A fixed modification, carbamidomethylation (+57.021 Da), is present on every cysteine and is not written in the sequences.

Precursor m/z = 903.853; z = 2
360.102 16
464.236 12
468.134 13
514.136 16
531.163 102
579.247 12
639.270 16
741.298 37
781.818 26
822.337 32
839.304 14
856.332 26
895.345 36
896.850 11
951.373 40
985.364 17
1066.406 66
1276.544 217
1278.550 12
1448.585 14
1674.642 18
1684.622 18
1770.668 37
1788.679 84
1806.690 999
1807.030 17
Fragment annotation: y(4) (464.236), y(5) (579.247), y(7) (822.337), y(8) (951.373), y(9) (1066.406), y(11) (1276.544), y(14)++ (781.818), b(3) (360.102), b(5) (531.163), b(7) (741.298), b(8) (856.332), b(9) (985.364), y(15)-NH3 (1674.642), b(5)-NH3 (514.136), b(8)-NH3 (839.304), prec-NH3++ (895.345), prec (1806.690)
Likeliest peptide: DEDGNPLDENEDMGTR
How sure: 99%
Matched intensity: 88%
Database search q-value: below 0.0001
Source protein: Aspartate--tRNA ligase, cytoplasmic (PDIGIT_LOCUS4594, A0A9W4XK82)
Position in protein: 543-558
Measured neutral mass: 1805.691 Da

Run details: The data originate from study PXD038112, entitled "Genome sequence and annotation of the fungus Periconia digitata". The analysed material came from Periconia digitata. Experimental condition: strain: Y3 (CNCM I-4278); material: mycelium. Digested with trypsin. Instrument for these spectra: timsTOF Pro.